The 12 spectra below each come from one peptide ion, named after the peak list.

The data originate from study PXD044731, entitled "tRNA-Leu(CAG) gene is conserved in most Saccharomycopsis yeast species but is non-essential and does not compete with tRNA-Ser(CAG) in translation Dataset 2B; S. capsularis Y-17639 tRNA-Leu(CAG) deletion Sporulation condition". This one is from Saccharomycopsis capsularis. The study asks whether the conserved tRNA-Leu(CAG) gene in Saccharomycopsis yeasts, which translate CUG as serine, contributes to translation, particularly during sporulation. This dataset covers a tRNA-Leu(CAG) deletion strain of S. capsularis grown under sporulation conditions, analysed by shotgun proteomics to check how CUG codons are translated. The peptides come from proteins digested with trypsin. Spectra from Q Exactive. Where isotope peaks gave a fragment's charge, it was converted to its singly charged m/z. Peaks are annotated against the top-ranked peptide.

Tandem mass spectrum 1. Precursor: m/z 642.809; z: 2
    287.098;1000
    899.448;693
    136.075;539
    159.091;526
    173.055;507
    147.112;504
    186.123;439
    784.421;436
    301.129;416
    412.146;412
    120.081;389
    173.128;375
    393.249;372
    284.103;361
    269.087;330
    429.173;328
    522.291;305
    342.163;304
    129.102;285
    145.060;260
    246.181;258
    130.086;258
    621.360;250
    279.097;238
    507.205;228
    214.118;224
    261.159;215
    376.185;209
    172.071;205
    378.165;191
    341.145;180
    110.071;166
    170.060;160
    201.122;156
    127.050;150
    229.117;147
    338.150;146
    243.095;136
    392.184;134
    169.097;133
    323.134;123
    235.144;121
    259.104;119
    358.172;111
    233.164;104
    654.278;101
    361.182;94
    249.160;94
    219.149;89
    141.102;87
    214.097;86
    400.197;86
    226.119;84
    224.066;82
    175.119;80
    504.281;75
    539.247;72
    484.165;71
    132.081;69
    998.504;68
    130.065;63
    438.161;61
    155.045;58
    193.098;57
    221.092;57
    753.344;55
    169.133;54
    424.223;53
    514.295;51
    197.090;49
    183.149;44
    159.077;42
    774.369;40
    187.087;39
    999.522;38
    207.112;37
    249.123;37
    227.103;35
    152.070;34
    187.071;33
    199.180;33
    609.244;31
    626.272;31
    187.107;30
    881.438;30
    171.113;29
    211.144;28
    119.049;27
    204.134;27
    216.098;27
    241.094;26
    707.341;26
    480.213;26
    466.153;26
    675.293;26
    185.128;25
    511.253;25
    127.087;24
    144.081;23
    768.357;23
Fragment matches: 147.112 y1 +K, 246.181 y2 +V, 393.249 y3 +F, 522.291 y4 +E, 621.360 y5 +V, 784.421 y6 +Y, 899.448 y7 +D, 173.055 b2 +DG, 287.098 b3 +N, 129.102 y1-H2O, 130.086 y1-NH3, 504.281 y4-H2O, 881.438 y7-H2O, 155.045 b2-H2O, 269.087 b3-H2O, 484.165 b5-NH3, 145.060 a2, 259.104 a3, 172.071 internal GN, 186.123 internal NV-CO, 201.122 internal VE-CO, 214.118 internal NV, 229.117 internal VE, 279.097 internal DY, 376.185 internal VEF, 378.165 internal VDY, 392.184 internal YVE, 507.205 internal DYVE, 539.247 internal YVEF, 120.081 imm. F, 136.075 imm. Y
Possible sequences:
- DGNVDYVEFVK - 0.99
Cleavages seen: 9 of 10
Order not shown by the fragments: D1-G2

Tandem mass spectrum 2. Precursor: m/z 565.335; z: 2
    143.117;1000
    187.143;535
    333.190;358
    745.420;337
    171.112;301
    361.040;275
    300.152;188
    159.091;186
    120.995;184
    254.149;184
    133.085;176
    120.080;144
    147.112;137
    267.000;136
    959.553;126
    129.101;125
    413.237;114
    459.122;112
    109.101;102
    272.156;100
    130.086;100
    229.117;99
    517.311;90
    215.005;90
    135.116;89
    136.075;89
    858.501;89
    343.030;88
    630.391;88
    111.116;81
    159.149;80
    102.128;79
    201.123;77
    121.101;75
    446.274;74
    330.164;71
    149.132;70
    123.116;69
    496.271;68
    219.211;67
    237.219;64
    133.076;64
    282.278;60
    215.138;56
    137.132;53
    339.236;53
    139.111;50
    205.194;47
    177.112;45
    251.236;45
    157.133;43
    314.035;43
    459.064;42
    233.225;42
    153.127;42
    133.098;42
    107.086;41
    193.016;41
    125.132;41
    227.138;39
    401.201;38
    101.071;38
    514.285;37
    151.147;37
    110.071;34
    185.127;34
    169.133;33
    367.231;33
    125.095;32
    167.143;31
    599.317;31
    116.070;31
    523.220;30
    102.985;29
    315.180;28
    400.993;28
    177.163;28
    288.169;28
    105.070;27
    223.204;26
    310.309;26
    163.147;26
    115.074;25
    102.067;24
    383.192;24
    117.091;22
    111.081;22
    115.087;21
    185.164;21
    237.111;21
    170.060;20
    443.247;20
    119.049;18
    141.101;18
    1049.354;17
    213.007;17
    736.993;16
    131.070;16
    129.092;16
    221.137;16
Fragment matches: 147.112 y1 +K, 333.190 y2 +W, 446.274 y3 +L, 517.311 y4 +A, 630.391 y5 +I, 745.420 y6 +D, 858.501 y7 +I, 959.553 y8 +T, 171.112 b2 +GI, 272.156 b3 +T, 129.101 y1-H2O, 130.086 y1-NH3, 315.180 y2-H2O, 254.149 b3-H2O, 367.231 b4-H2O, 143.117 a2, 300.152 internal DIA, 330.164 internal TID, 413.237 internal IDIA, 443.247 internal ITID, 159.091 imm. W
Possible sequences:
- GITIDIALWK - 0.99
Cleavages seen: 8 of 9
Order not shown by the fragments: G1-I2

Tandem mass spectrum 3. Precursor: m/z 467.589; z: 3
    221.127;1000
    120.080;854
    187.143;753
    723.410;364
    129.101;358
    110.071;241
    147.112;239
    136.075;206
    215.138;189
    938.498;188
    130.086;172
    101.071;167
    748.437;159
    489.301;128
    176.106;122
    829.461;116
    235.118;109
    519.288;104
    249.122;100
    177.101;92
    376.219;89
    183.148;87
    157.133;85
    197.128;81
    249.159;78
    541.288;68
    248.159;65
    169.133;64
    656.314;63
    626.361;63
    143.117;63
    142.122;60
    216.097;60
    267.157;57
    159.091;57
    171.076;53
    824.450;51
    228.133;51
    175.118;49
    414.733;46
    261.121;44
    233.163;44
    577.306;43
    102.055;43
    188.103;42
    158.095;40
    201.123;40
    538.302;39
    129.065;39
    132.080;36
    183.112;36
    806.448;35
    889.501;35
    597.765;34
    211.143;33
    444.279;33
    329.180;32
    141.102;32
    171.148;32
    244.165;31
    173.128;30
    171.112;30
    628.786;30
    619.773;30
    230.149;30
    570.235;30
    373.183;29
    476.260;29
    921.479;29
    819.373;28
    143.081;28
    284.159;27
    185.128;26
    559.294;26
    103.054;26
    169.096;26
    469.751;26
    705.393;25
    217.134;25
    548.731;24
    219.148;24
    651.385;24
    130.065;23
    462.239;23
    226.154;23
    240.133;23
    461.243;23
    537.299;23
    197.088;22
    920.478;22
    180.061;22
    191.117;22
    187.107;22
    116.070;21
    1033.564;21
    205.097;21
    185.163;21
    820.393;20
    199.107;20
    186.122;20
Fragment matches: 147.112 y1 +K, 248.159 y2 +T, 376.219 y4 +GA, 489.301 y5 +I, 626.361 y6 +H, 723.410 y7 +P, 824.450 y8 +T, 938.498 y9 +N, 469.751 y9(2+), 249.122 b2 +TF, 577.306 b11(2+), 129.101 y1-H2O, 130.086 y1-NH3, 230.149 y2-H2O, 116.070 y2-NH3(2+), 705.393 y7-H2O, 806.448 y8-H2O, 920.478 y9-H2O, 921.479 y9-NH3, 461.243 y9-NH3(2+), 1033.564 y10-H2O, 559.294 b5-H2O, 221.127 a2, 101.071 internal GA-CO, 129.065 internal GA, 143.117 internal IG-CO, 171.112 internal IG, 187.143 internal TI-CO, 188.103 internal NT-CO, 197.128 internal TI-H2O, 199.107 internal TP, 215.138 internal TI, 216.097 internal NT, 228.133 internal IN, 235.118 internal PH, 329.180 internal TIN, 476.260 internal PHIGA, 110.071 imm. H, 120.080 imm. F
Possible sequences:
- TFTINTPHIGATK - 0.99
Cleavages seen: 9 of 12
Order not shown by the fragments: T1-F2, T3-I4, G10-A11

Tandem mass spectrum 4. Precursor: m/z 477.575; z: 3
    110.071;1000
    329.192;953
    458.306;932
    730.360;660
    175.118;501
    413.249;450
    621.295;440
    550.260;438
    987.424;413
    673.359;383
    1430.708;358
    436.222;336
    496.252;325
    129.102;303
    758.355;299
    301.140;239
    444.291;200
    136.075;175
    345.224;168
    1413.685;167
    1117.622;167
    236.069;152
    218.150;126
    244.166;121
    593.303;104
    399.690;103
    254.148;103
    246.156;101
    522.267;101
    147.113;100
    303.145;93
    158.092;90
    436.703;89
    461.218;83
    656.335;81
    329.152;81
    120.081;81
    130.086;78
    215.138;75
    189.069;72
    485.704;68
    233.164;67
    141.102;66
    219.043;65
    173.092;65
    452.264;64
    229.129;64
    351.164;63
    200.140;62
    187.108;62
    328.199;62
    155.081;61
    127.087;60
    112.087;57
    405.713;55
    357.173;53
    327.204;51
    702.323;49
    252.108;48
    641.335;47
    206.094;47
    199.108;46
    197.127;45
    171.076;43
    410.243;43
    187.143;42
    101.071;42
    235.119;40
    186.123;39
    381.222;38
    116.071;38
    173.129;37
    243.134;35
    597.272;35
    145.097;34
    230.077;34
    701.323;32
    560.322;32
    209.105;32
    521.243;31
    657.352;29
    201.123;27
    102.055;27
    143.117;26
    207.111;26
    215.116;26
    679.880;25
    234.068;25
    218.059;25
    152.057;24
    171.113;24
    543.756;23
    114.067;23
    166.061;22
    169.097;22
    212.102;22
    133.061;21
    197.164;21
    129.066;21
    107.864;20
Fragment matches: 175.118 y1 +R, 246.156 y2 +A, 345.224 y3 +V, 444.291 y4 +V, 673.359 y6 +ND, 405.713 y7(2+) +H, 550.260 b4, 621.295 b5 +A, 758.355 b6 +H, 436.703 b7(2+) +N, 987.424 b8 +D, 158.092 y1-NH3, 229.129 y2-NH3, 328.199 y3-NH3, 656.335 y6-NH3, 303.145 b2-NH3, 485.704 b8-NH3(2+), 522.267 a4, 593.303 a5, 730.360 a6, 1430.708 p, 102.055 imm. E, 110.071 imm. H, 112.087 imm. R-NH3, 136.075 imm. Y
Possible sequences:
- YRTEAHNDVVAR - 0.99
Cleavages seen: 8 of 11
Order not shown by the fragments: Y1-E4

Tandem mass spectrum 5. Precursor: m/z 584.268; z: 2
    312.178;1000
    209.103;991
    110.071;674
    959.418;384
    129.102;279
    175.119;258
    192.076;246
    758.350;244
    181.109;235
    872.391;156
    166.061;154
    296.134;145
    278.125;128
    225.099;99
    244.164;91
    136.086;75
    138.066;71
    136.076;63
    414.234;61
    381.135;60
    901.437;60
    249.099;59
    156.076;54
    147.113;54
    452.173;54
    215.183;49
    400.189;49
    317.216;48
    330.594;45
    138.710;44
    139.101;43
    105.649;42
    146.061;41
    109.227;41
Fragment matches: 175.119 y1 +R, 312.178 y2 +H, 758.350 y6, 872.391 y7 +N, 959.418 y8 +S, 209.103 b2 +AH, 296.134 b3 +S, 278.125 b3-H2O, 181.109 a2, 225.099 internal HS, 110.071 imm. H
Possible sequences:
- AHSNPFSDHR - 0.99
Cleavages seen: 5 of 9
Order not shown by the fragments: A1-H2, P5-D8

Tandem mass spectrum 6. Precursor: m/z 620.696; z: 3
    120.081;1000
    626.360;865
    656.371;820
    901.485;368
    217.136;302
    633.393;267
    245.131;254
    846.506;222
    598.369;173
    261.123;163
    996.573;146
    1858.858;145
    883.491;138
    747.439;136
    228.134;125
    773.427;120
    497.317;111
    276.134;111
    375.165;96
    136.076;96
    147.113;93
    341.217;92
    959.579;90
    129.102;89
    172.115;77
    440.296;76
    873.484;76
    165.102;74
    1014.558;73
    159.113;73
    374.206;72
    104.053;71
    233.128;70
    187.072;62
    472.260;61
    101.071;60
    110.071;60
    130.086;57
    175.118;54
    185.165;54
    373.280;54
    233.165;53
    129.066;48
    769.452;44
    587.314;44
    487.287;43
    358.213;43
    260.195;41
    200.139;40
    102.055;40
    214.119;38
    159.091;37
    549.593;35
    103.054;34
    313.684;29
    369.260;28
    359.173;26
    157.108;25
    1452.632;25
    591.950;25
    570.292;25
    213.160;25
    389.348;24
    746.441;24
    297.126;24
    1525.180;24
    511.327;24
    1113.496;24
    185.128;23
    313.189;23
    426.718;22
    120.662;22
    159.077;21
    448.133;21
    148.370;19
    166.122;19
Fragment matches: 147.113 y1 +K, 260.195 y2 +L, 373.280 y3 +L, 633.393 y5 +PY, 747.439 y6 +N, 846.506 y7 +V, 959.579 y8 +I, 369.260 b3 +RVL, 440.296 b4 +A, 497.317 b5 +G, 626.360 b6 +E, 313.684 b6(2+), 773.427 b7 +F, 901.485 b8 +Q, 129.102 y1-H2O, 130.086 y1-NH3, 873.484 a8, 129.066 internal AG, 159.077 internal GE-CO, 185.128 internal LA, 185.165 internal VL-CO, 187.072 internal GE, 213.160 internal VL, 214.119 internal VN, 233.128 internal PY-CO, 261.123 internal PY, 276.134 internal FQ, 341.217 internal QIV, 374.206 internal PYL, 375.165 internal NPY, 487.287 internal PYLL, 101.071 imm. Q, 102.055 imm. E, 136.076 imm. Y
Possible sequences:
- RVLAGEFQIVNPYLLK - 0.99
Cleavages seen: 12 of 15
Order not shown by the fragments: R1-L3, P12-Y13

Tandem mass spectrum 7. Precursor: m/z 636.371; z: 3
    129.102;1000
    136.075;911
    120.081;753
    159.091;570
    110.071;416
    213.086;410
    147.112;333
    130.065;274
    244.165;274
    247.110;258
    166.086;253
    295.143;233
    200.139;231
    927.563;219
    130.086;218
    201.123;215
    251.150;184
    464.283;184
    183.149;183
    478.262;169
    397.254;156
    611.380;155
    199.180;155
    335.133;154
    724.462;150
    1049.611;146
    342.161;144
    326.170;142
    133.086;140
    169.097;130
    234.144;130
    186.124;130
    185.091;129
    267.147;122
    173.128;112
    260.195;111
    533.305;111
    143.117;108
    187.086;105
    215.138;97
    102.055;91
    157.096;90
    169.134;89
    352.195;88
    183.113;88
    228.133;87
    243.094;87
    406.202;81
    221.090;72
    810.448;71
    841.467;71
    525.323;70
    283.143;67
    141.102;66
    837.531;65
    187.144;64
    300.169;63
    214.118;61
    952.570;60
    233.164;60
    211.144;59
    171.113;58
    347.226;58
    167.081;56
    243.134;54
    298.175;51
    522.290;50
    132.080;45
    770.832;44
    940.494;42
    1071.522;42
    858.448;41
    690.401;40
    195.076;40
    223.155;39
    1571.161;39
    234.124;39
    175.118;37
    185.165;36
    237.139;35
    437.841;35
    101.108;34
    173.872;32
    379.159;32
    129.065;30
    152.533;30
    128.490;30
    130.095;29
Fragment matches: 147.112 y1 +K, 260.195 y2 +L, 397.254 y3 +H, 611.380 y5 +TI, 724.462 y6 +L, 952.570 y8 +DI, 1049.611 y9 +P, 525.323 y9(2+), 478.262 b8(2+), 129.102 y1-H2O, 130.086 y1-NH3, 234.144 b4-NH3(2+), 101.108 a1, 326.170 internal PDI, 352.195 internal TIH, 102.055 imm. E, 110.071 imm. H, 159.091 imm. W
Possible sequences:
- KIELWSTPDILTIHLK - 0.90
Cleavages seen: 7 of 15
Order not shown by the fragments: K1-T7, D9-I10, T12-I13

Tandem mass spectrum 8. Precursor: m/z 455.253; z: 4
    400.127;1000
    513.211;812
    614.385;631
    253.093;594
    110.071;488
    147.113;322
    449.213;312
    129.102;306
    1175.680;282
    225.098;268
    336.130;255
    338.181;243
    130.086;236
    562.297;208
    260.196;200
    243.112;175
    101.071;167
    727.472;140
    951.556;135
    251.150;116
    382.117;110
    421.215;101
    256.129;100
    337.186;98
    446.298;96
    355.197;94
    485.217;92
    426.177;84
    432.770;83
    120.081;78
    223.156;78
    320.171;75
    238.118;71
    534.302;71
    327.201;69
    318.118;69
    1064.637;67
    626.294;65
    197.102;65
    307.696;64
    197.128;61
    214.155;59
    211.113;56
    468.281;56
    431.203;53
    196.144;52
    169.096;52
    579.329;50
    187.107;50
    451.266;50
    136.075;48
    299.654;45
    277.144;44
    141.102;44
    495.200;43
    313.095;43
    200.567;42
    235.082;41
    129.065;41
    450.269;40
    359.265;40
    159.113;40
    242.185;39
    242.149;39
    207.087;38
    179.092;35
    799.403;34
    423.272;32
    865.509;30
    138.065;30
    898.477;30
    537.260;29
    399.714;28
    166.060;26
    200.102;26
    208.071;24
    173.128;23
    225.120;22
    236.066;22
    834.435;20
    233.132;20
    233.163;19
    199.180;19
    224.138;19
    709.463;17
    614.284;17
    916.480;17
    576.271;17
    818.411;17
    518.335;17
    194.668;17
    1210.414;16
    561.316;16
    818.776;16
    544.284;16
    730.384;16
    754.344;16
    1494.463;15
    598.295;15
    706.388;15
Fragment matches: 147.113 y1 +K, 260.196 y2 +L, 359.265 y3 +V, 446.298 y4 +S, 614.385 y6 +PA, 307.696 y6(2+), 727.472 y7 +L, 432.770 y8(2+) +H, 951.556 y9 +S, 1064.637 y10 +L, 253.093 b2 +DH, 400.127 b3 +M[Oxidation], 200.567 b3(2+), 513.211 b4 +L, 626.294 b5 +L, 129.102 y1-H2O, 130.086 y1-NH3, 242.185 y2-H2O, 709.463 y7-H2O, 1175.680 y11-NH3, 235.082 b2-H2O, 336.130 b3-CH4SO, 382.117 b3-H2O, 449.213 b4-CH4SO, 495.200 b4-H2O, 562.297 b5-CH4SO, 537.260 b9-H2O(2+), 225.098 a2, 485.217 a4, 141.102 internal PA-CO, 159.113 internal SV-CO, 169.096 internal PA, 187.107 internal SV, 214.155 internal LQ-CO, 223.156 internal HL-CO, 238.118 internal PAS-H2O, 242.149 internal LQ, 251.150 internal HL, 256.129 internal PAS, 320.171 internal LSH-H2O, 338.181 internal LSH, 355.197 internal PASV, 451.266 internal LSHL, 468.281 internal PASVL, 101.071 imm. Q, 110.071 imm. H
Possible sequences:
- DHM[Oxidation]LLQLSHLPASVLK - 0.99
Cleavages seen: 13 of 15
Order not shown by the fragments: D1-H2, P11-A12

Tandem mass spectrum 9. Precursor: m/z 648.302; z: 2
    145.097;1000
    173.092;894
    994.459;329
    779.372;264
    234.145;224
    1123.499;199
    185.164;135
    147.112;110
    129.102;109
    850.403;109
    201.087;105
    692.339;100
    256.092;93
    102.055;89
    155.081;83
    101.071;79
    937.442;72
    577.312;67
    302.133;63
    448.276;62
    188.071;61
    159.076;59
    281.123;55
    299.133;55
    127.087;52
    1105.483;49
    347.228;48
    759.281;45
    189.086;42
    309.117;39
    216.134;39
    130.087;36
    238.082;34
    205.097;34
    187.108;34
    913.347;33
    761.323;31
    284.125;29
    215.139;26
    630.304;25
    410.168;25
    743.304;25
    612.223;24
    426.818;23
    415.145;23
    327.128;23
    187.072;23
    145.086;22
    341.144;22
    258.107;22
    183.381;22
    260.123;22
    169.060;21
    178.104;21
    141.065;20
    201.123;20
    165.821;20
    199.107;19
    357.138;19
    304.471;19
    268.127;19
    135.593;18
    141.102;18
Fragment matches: 147.112 y1 +K, 234.145 y2 +S, 994.459 y9, 1123.499 y10 +E, 173.092 b2 +TA, 302.133 b3 +E, 129.102 y1-H2O, 130.087 y1-NH3, 216.134 y2-H2O, 1105.483 y10-H2O, 155.081 b2-H2O, 284.125 b3-H2O, 145.097 a2, 201.087 internal AE, 102.055 imm. E
Possible sequences:
- TAEDSKTAEESK - 0.90
Cleavages seen: 4 of 11
Order not shown by the fragments: T1-A2, D4-E10

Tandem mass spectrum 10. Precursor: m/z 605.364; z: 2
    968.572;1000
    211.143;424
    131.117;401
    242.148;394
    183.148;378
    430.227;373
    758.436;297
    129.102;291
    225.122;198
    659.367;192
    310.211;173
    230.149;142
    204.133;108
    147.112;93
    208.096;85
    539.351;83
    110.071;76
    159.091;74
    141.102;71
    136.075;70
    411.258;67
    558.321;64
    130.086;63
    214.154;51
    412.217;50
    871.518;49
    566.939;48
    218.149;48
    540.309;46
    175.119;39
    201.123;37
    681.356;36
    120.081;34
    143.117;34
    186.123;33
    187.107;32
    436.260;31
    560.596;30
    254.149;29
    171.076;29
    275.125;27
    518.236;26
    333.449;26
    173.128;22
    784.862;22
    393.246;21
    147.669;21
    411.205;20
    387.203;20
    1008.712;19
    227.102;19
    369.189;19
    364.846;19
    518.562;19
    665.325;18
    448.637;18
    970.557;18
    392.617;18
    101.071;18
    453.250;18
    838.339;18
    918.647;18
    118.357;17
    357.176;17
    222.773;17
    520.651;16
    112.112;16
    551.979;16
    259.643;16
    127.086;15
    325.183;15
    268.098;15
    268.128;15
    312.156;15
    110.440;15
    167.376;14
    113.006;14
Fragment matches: 147.112 y1 +K, 204.133 y2 +G, 430.227 y4 +PE, 558.321 y5 +K, 659.367 y6 +T, 758.436 y7 +V, 871.518 y8 +L, 436.260 y8(2+), 968.572 y9 +P, 242.148 b2 +LQ, 129.102 y1-H2O, 130.086 y1-NH3, 186.123 y2-H2O, 187.107 y2-NH3, 412.217 y4-H2O, 540.309 y5-H2O, 225.122 b2-NH3, 214.154 a2, 173.128 internal VT-CO, 183.148 internal PL-CO, 201.123 internal VT, 211.143 internal PL, 227.102 internal PE, 230.149 internal TK, 310.211 internal PLV, 411.258 internal PLVT, 539.351 internal PLVTK, 101.071 imm. Q
Possible sequences:
- LQPLVTKPEGK - 0.99
Cleavages seen: 8 of 10
Order not shown by the fragments: L1-Q2, P8-E9

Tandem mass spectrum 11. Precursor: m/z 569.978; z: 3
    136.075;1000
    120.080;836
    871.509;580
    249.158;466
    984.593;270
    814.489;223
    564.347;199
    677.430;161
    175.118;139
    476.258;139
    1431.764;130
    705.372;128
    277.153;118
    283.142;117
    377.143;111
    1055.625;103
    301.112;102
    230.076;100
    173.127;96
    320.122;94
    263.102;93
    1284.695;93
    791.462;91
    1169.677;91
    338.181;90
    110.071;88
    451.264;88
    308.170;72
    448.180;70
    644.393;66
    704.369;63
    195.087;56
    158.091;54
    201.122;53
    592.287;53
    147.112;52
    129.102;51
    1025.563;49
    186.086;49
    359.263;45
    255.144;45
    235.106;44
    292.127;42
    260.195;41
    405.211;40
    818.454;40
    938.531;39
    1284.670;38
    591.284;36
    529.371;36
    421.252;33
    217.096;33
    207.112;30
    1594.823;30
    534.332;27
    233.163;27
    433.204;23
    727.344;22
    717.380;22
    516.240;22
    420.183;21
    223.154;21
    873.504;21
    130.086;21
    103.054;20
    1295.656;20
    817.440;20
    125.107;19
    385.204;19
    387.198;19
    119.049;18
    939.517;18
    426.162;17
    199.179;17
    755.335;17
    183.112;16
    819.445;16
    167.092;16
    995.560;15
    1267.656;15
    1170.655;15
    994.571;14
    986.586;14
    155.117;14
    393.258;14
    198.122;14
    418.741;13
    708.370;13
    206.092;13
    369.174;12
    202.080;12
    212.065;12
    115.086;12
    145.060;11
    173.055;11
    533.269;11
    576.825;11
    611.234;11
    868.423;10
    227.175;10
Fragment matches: 175.118 y1 +R, 338.181 y2 +Y, 451.264 y3 +L, 564.347 y4 +L, 677.430 y5 +I, 814.489 y6 +H, 871.509 y7 +G, 984.593 y8 +L, 1055.625 y9 +A, 1169.677 y10 +N, 1284.695 y11 +D, 1431.764 y12 +F, 1594.823 y13 +Y, 277.153 b2 +LY, 158.091 y1-NH3, 576.825 y10-NH3(2+), 249.158 a2, 167.092 internal GH-CO, 186.086 internal NA, 195.087 internal GH, 199.179 internal IL-CO, 202.080 internal DN-CO, 227.175 internal IL, 230.076 internal DN, 235.106 internal FD-CO, 263.102 internal FD, 301.112 internal DNA, 308.170 internal LGH, 377.143 internal FDN, 421.252 internal LGHI, 426.162 internal YFD, 448.180 internal FDNA, 110.071 imm. H, 120.080 imm. F, 136.075 imm. Y
Possible sequences:
- LYFDNALGHILLYR - 0.99
Cleavages seen: 13 of 13
Order not shown by the fragments: none

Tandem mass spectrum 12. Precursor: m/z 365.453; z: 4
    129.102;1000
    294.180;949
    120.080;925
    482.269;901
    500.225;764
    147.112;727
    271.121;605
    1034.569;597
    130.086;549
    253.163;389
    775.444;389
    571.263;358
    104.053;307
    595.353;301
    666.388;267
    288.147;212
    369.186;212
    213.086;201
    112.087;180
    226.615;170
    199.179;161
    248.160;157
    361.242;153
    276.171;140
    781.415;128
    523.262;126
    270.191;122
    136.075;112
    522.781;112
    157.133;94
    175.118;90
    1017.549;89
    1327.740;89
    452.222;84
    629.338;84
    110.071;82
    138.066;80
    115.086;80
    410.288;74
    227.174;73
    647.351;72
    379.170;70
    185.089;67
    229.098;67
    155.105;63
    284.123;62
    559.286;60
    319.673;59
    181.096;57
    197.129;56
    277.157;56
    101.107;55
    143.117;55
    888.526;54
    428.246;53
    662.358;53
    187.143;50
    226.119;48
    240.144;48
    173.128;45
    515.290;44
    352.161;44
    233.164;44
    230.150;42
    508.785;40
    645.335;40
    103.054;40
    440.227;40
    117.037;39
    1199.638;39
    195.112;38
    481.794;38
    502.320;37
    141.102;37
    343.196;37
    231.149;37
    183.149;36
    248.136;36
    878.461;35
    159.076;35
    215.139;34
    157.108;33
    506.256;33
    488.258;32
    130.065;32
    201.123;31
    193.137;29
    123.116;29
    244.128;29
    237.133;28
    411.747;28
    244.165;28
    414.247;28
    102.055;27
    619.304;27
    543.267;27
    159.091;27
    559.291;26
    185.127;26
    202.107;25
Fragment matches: 147.112 y1 +K, 294.180 y2 +F, 506.256 y4 +PD, 662.358 y5 +R, 775.444 y6 +I, 888.526 y7 +I, 1327.740 y11, 288.147 b2 +MR, 500.225 b4 +PD, 571.263 b5 +A, 129.102 y1-H2O, 130.086 y1-NH3, 276.171 y2-H2O, 277.157 y2-NH3, 645.335 y5-NH3, 271.121 b2-NH3, 543.267 a5, 157.133 internal AI-CO, 185.089 internal PD-CO, 185.127 internal AI, 199.179 internal II-CO, 213.086 internal PD, 227.174 internal II, 270.191 internal IR, 284.123 internal PDA, 369.186 internal RPD, 482.269 internal IRPD, 666.388 internal PDAIIR, 101.107 imm. K, 104.053 imm. M, 112.087 imm. R-NH3, 120.080 imm. F
Possible sequences:
- MRPDAIIRPDFK - 0.99
Cleavages seen: 9 of 11
Order not shown by the fragments: P3-D4, P9-D10